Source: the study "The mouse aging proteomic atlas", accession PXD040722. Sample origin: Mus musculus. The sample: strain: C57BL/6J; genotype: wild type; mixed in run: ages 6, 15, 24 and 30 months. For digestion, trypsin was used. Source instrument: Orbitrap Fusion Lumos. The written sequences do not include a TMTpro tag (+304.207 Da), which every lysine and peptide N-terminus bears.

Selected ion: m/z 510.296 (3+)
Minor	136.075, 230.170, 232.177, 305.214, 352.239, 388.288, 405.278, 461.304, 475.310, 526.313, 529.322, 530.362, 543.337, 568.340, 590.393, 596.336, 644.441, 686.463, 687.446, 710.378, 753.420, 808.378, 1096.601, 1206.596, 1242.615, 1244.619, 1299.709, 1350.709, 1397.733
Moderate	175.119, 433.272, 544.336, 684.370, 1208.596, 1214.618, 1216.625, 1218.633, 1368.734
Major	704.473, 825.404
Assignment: QYNDPKR 98%
Molecular formula: C55[13C]14H111N15[15N]4O19
Monoisotopic mass: 1527.8655 Da
Intensity explained: 60%
Cleavages seen: 5 of 6
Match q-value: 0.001
Protein match: NADH dehydrogenase [ubiquinone] 1 beta subcomplex subunit 4 (Ndufb4, Q9CQC7)
Residues: 50-56
Protein's organism: Mus musculus
Residues the ladder does not order: P5-K6
Matched peaks: 175.119: y1, 704.473: y3, 1096.601: y6, 433.272: b1, 596.336: b2, 710.378: b3, 825.404: b4, 590.393: y2-NH3, 686.463: y3-H2O, 687.446: y3-NH3, 808.378: b4-NH3, 405.278: a1, 568.340: a2, 530.362: int. PK, 136.075: immonium Y, 305.214: intact tag